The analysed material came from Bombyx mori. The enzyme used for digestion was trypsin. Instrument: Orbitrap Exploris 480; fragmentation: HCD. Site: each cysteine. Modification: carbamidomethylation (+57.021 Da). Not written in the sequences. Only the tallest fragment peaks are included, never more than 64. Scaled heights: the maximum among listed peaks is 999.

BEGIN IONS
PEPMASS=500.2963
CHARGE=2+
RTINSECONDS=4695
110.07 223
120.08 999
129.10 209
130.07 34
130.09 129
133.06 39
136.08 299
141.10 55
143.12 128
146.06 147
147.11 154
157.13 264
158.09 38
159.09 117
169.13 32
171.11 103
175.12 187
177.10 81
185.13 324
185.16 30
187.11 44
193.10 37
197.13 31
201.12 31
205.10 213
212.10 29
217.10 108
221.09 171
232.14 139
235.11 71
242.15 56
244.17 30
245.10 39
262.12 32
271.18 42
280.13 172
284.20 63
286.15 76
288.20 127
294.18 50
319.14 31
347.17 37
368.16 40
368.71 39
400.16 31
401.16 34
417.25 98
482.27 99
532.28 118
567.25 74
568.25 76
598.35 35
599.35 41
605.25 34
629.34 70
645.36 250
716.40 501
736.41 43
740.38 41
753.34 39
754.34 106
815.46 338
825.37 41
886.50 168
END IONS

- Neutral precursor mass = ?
  Using (m/z − 1.00728) × 2, the mass is 998.578 Da.

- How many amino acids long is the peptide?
  A total of 9 residues.

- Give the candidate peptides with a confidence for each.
    LAVALDEIR, confident, 99%

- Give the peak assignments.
  a2 157.13, y1-NH3 158.09, y1 175.12, b2 185.13, AVA internal 242.15, y2-NH3 271.18, b3 284.20, y2 288.20, y3 417.25, y4 532.28, y5 645.36, y6 716.40, y7 815.46, y8 886.50

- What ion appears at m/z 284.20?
  m/z: 284.20 | Ion: b3 | Description: the first 3 residues (LAV), charge 1+

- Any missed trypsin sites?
  No, none.

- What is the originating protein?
  Rab-GAP TBC domain-containing protein (A0A8R2GBF7), residues 469 to 477; it is shared, with other genes numbering 6.